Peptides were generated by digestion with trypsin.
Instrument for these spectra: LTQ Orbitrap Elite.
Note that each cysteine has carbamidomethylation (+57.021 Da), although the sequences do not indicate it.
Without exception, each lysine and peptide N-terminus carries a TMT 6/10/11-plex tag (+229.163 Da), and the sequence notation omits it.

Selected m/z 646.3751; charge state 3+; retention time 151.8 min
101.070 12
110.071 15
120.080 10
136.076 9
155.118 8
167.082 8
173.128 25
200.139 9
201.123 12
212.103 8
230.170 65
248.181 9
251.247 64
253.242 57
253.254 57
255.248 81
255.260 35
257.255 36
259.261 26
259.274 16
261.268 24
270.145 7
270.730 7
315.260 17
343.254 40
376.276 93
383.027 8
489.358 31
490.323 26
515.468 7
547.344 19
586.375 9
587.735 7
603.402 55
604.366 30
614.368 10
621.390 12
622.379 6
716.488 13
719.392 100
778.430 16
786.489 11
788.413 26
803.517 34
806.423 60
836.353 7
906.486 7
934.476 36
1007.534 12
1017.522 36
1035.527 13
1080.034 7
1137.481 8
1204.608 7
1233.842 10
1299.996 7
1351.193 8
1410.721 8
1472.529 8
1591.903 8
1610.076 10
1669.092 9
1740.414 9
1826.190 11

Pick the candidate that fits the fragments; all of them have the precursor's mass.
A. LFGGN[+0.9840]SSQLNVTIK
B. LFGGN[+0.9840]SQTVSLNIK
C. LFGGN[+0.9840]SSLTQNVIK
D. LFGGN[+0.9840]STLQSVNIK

Answer: B
Matched ions (b and y): 9 for A, 13 for B, 8 for C and 9 for D.

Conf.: firm
Matched peaks:
imm Q: 101.07
imm F: 120.08
internal TV-28: 173.13
internal TV: 201.12
cleaved tag: 230.17
a1: 315.26
b1: 343.25
y1: 376.28
y2: 489.36
b2: 490.32
b3: 547.34
y3-17: 586.38
y3: 603.40
b4: 604.37
y4: 716.49
b5: 719.39
a6: 778.43
y5-17: 786.49
b6-18: 788.41
y5: 803.52
b6: 806.42
a7: 906.49
b7: 934.48
a8: 1007.53
b8-18: 1017.52
b8: 1035.53
b10-17: 1204.61